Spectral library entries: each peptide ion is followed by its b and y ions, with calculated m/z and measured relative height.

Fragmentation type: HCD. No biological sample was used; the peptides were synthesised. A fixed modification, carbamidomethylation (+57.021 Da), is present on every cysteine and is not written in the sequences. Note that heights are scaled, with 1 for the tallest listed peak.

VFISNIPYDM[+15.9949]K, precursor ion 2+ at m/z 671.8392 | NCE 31
mz: 147.113; int: 0.020; assignment: y1
mz: 247.144; int: 0.620; assignment: b2
mz: 294.148; int: 0.150; assignment: y2
mz: 360.228; int: 0.070; assignment: b3
mz: 409.175; int: 0.080; assignment: y3
mz: 447.260; int: 0.020; assignment: b4
mz: 561.303; int: 0.060; assignment: b5
mz: 572.238; int: 0.040; assignment: y4
mz: 669.291; int: 1.000; assignment: y5
mz: 674.387; int: 0.040; assignment: b6
mz: 782.375; int: 0.100; assignment: y6
mz: 896.418; int: 0.080; assignment: y7
mz: 983.450; int: 0.320; assignment: y8
mz: 1096.534; int: 0.190; assignment: y9
mz: 1243.603; int: 0.020; assignment: y10

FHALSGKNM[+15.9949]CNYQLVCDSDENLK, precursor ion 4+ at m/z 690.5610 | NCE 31
mz: 147.113; int: 0.220; assignment: y1
mz: 260.197; int: 0.080; assignment: y2
mz: 285.135; int: 0.700; assignment: b2
mz: 356.172; int: 0.410; assignment: b3
mz: 374.240; int: 0.180; assignment: y3
mz: 426.190; int: 0.040; assignment: b11 3+
mz: 469.256; int: 0.200; assignment: b4
mz: 480.545; int: 0.160; assignment: b12 3+
mz: 490.703; int: 0.240; assignment: y8 2+
mz: 501.745; int: 0.080; assignment: b9 2+
mz: 503.282; int: 0.220; assignment: y4
mz: 540.237; int: 0.040; assignment: y9 2+
mz: 556.288; int: 0.120; assignment: b5
mz: 581.760; int: 0.060; assignment: b10 2+
mz: 613.309; int: 0.070; assignment: b6
mz: 618.309; int: 0.160; assignment: y5
mz: 638.782; int: 0.380; assignment: b11 2+
mz: 705.341; int: 0.410; assignment: y6
mz: 720.313; int: 0.350; assignment: b12 2+
mz: 735.319; int: 0.060; assignment: y18 3+
mz: 784.343; int: 0.530; assignment: b13 2+
mz: 820.368; int: 0.480; assignment: y7
mz: 840.885; int: 0.200; assignment: b14 2+
mz: 855.447; int: 0.030; assignment: b8
mz: 890.419; int: 0.040; assignment: b15 2+
mz: 980.399; int: 1.000; assignment: y8
mz: 1002.483; int: 0.030; assignment: b9
mz: 1079.467; int: 0.220; assignment: y9
mz: 1162.513; int: 0.030; assignment: b10
mz: 1192.551; int: 0.070; assignment: y10

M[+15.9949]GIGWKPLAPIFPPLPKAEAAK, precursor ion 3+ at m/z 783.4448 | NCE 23
mz: 147.113; int: 0.030; assignment: y1
mz: 205.064; int: 0.015; assignment: b2
mz: 318.148; int: 0.045; assignment: b3
mz: 485.763; int: 0.030; assignment: b9 2+
mz: 511.306; int: 1.000; assignment: y10 2+
mz: 534.289; int: 0.194; assignment: b10 2+
mz: 561.249; int: 0.045; assignment: b5
mz: 584.840; int: 0.239; assignment: y11 2+
mz: 590.831; int: 0.179; assignment: b11 2+
mz: 664.365; int: 0.209; assignment: b12 2+
mz: 689.344; int: 0.045; assignment: b6
mz: 689.908; int: 0.119; assignment: y13 2+
mz: 712.892; int: 0.045; assignment: b13 2+
mz: 714.414; int: 0.045; assignment: y7
mz: 830.495; int: 0.075; assignment: y16 2+
mz: 894.543; int: 0.045; assignment: y17 2+
mz: 899.481; int: 0.015; assignment: b8
mz: 924.551; int: 0.224; assignment: y9
mz: 970.518; int: 0.134; assignment: b9
mz: 1016.093; int: 0.104; assignment: y19 2+
mz: 1021.604; int: 0.522; assignment: y10
mz: 1030.574; int: 0.030; assignment: b19 2+
mz: 1101.611; int: 0.045; assignment: b21 2+
mz: 1168.672; int: 0.090; assignment: y11
mz: 1180.655; int: 0.149; assignment: b11
mz: 1327.723; int: 0.328; assignment: b12

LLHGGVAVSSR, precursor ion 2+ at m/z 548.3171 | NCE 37
mz: 175.119; int: 0.070; assignment: y1
mz: 262.151; int: 0.020; assignment: y2
mz: 349.183; int: 0.040; assignment: y3
mz: 364.234; int: 0.130; assignment: b3
mz: 435.233; int: 0.820; assignment: y9 2+
mz: 448.251; int: 0.030; assignment: y4
mz: 491.775; int: 0.040; assignment: y10 2+
mz: 519.289; int: 0.130; assignment: y5
mz: 618.357; int: 0.050; assignment: y6
mz: 675.378; int: 0.240; assignment: y7
mz: 732.400; int: 1.000; assignment: y8
mz: 869.459; int: 0.180; assignment: y9

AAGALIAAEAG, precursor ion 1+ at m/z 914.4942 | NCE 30
mz: 143.081; int: 0.040; assignment: b2
mz: 200.103; int: 0.090; assignment: b3
mz: 271.140; int: 0.410; assignment: b4
mz: 276.119; int: 0.020; assignment: y3
mz: 347.156; int: 0.020; assignment: y4
mz: 384.224; int: 1.000; assignment: b5
mz: 418.193; int: 0.020; assignment: y5
mz: 497.308; int: 0.400; assignment: b6
mz: 531.277; int: 0.030; assignment: y6
mz: 568.345; int: 0.270; assignment: b7
mz: 639.382; int: 0.120; assignment: b8
mz: 768.425; int: 0.080; assignment: b9
mz: 839.462; int: 0.020; assignment: b10

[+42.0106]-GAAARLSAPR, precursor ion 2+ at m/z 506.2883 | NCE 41
mz: 171.076; int: 1.000; assignment: b2
mz: 175.119; int: 0.590; assignment: y1
mz: 235.130; int: 0.020; assignment: b5 2+
mz: 242.114; int: 0.870; assignment: b3
mz: 272.172; int: 0.280; assignment: y2
mz: 313.151; int: 0.280; assignment: b4
mz: 335.188; int: 0.020; assignment: b7 2+
mz: 343.209; int: 0.140; assignment: y3
mz: 350.217; int: 0.040; assignment: y6 2+
mz: 385.735; int: 0.050; assignment: y7 2+
mz: 421.254; int: 0.050; assignment: y8 2+
mz: 430.241; int: 0.610; assignment: y4
mz: 456.772; int: 0.040; assignment: y9 2+
mz: 469.252; int: 0.320; assignment: b5
mz: 543.325; int: 0.750; assignment: y5
mz: 582.336; int: 0.080; assignment: b6
mz: 669.368; int: 0.300; assignment: b7
mz: 740.405; int: 0.670; assignment: b8
mz: 837.458; int: 0.090; assignment: b9

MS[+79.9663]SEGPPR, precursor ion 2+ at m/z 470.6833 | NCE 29
mz: 175.119; int: 0.080; assignment: y1
mz: 272.172; int: 0.060; assignment: y2
mz: 278.148; int: 0.010; assignment: y5 2+
mz: 299.046; int: 0.090; assignment: b2
mz: 369.224; int: 0.300; assignment: y3
mz: 426.246; int: 1.000; assignment: y4
mz: 555.289; int: 0.320; assignment: y5
mz: 642.321; int: 0.380; assignment: y6
mz: 809.319; int: 0.170; assignment: y7

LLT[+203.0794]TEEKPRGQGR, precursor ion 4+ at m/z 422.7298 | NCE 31
mz: 175.119; int: 0.040; assignment: y1
mz: 227.175; int: 0.430; assignment: b2
mz: 335.691; int: 0.090; assignment: y6 2+
mz: 386.539; int: 0.090; assignment: y10 3+
mz: 399.738; int: 0.340; assignment: y7 2+
mz: 417.220; int: 0.060; assignment: y4
mz: 464.260; int: 0.340; assignment: y8 2+
mz: 528.781; int: 0.430; assignment: y9 2+
mz: 579.305; int: 1.000; assignment: y10 2+
mz: 664.856; int: 0.020; assignment: b10 2+
mz: 670.374; int: 0.040; assignment: y6

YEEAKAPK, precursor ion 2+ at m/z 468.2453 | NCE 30
mz: 147.113; int: 0.220; assignment: y1
mz: 244.166; int: 0.340; assignment: y2
mz: 293.113; int: 0.560; assignment: b2
mz: 315.203; int: 0.150; assignment: y3
mz: 386.714; int: 0.110; assignment: y7 2+
mz: 422.156; int: 0.050; assignment: b3
mz: 443.298; int: 0.070; assignment: y4
mz: 514.335; int: 0.220; assignment: y5
mz: 643.377; int: 1.000; assignment: y6
mz: 692.325; int: 0.090; assignment: b6
mz: 772.420; int: 0.450; assignment: y7

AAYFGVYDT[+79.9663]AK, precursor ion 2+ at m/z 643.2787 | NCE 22
mz: 143.081; int: 0.100; assignment: b2
mz: 147.113; int: 0.020; assignment: y1
mz: 218.150; int: 0.020; assignment: y2
mz: 306.145; int: 0.450; assignment: b3
mz: 399.164; int: 0.020; assignment: y3
mz: 453.213; int: 0.140; assignment: b4
mz: 490.710; int: 0.070; assignment: y8 2+
mz: 510.235; int: 0.070; assignment: b5
mz: 514.191; int: 0.070; assignment: y4
mz: 572.242; int: 0.640; assignment: y9 2+
mz: 607.760; int: 0.060; assignment: y10 2+
mz: 609.303; int: 0.110; assignment: b6
mz: 677.254; int: 0.350; assignment: y5
mz: 772.366; int: 0.030; assignment: b7
mz: 776.323; int: 0.140; assignment: y6
mz: 833.344; int: 1.000; assignment: y7
mz: 887.393; int: 0.010; assignment: b8
mz: 980.412; int: 0.690; assignment: y8
mz: 1143.476; int: 0.190; assignment: y9
mz: 1214.513; int: 0.010; assignment: y10

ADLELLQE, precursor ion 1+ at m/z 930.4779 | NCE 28
mz: 276.119; int: 0.210; assignment: y2
mz: 300.155; int: 0.290; assignment: b3
mz: 389.203; int: 0.160; assignment: y3
mz: 429.198; int: 0.620; assignment: b4
mz: 502.287; int: 0.090; assignment: y4
mz: 542.282; int: 1.000; assignment: b5
mz: 655.366; int: 0.390; assignment: b6
mz: 783.425; int: 0.070; assignment: b7

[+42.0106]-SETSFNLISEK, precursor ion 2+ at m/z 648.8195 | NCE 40
mz: 130.050; int: 0.430; assignment: b1
mz: 147.113; int: 0.440; assignment: y1
mz: 259.092; int: 0.070; assignment: b2
mz: 276.155; int: 0.160; assignment: y2
mz: 360.140; int: 0.080; assignment: b3
mz: 363.187; int: 1.000; assignment: y3
mz: 447.172; int: 0.030; assignment: b4
mz: 476.271; int: 0.340; assignment: y4
mz: 589.356; int: 0.160; assignment: y5
mz: 703.398; int: 0.210; assignment: y6
mz: 821.368; int: 0.030; assignment: b7
mz: 850.467; int: 0.150; assignment: y7
mz: 937.499; int: 0.130; assignment: y8
mz: 1038.547; int: 0.070; assignment: y9